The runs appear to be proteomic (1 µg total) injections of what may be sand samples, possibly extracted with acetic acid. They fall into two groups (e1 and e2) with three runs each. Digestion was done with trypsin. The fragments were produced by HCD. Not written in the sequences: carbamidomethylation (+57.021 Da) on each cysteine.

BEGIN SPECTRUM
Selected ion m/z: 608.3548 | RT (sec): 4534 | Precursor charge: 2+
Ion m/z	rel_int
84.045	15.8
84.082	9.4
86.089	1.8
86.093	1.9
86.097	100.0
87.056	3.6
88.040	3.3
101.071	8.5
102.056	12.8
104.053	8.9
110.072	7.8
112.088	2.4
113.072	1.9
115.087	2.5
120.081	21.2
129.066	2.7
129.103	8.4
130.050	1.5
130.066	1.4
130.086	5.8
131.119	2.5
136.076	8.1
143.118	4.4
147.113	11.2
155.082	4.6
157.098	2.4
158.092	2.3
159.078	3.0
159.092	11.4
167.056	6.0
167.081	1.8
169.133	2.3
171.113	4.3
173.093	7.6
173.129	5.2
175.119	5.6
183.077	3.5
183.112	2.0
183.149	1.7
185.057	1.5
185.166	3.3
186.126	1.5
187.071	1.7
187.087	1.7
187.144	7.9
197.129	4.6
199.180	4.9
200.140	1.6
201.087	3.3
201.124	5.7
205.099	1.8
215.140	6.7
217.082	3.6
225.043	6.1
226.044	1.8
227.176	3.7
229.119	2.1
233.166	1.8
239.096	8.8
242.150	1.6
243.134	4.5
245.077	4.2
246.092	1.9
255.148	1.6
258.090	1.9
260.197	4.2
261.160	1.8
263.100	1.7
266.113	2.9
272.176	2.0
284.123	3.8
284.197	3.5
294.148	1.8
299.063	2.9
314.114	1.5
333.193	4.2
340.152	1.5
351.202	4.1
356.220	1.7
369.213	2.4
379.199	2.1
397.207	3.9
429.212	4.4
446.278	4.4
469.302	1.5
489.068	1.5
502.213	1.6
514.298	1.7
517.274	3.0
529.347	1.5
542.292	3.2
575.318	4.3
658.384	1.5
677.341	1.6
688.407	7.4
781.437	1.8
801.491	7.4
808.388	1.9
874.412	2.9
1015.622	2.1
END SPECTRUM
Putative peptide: EATLLLEWIK (0.99)
PTMs: none; Molecular formula: C58H94N12O16; Calculated monoisotopic mass: 1214.6911 Da; Mass error: +3.3 ppm; Bonds covered: 7 of 9; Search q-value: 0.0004
Marked peaks:
| m/z | ion |
|---|---|
| 84.045 | imm. E-H2O |
| 84.082 | imm. K-NH3 |
| 86.097 | imm. L/I |
| 102.056 | a1 |
| 129.103 | y1-H2O |
| 130.086 | y1-NH3 |
| 147.113 | y1 |
| 159.092 | imm. W |
| 173.093 | a2 |
| 183.077 | b2-H2O |
| 201.087 | b2 |
| 260.197 | y2 |
| 284.123 | b3-H2O |
| 356.220 | int LLE |
| 397.207 | b4-H2O |
| 429.212 | int LEW |
| 446.278 | y3 |
| 469.302 | int LLLE |
| 575.318 | y4 |
| 688.407 | y5 |
| 801.491 | y6 |
| 1015.622 | y8 |